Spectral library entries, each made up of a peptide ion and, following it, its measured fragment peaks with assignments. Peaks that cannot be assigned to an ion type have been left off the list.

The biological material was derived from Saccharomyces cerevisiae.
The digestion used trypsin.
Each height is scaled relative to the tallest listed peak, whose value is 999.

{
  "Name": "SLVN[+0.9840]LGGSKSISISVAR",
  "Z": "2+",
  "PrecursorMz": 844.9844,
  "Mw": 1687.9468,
  "peaks": [[201.120, 61, "b2"], [328.188, 166, "internal LVN[+0.9840]"], [345.228, 57, "y3"], [401.241, 64, "internal SISI"], [415.215, 284, "b4"], [432.252, 66, "y4"], [545.341, 61, "y5"], [615.342, 84, "y6-NH3"], [632.372, 753, "y6"], [637.877, 99, "y13^2"], [745.455, 401, "y7"], [814.476, 62, "y8-H2O"], [832.484, 881, "y8"], [943.545, 46, "y9-NH3"], [960.589, 162, "y9"], [1047.605, 110, "y10"], [1104.639, 343, "y11"], [1143.659, 54, "y12-H2O"], [1144.628, 84, "b12"], [1161.659, 999, "y12"], [1274.739, 127, "y13"], [1389.771, 228, "y14"], [1488.838, 209, "y15"], [1489.841, 226, "y15 M+1"]]
}
Match probability: 0.99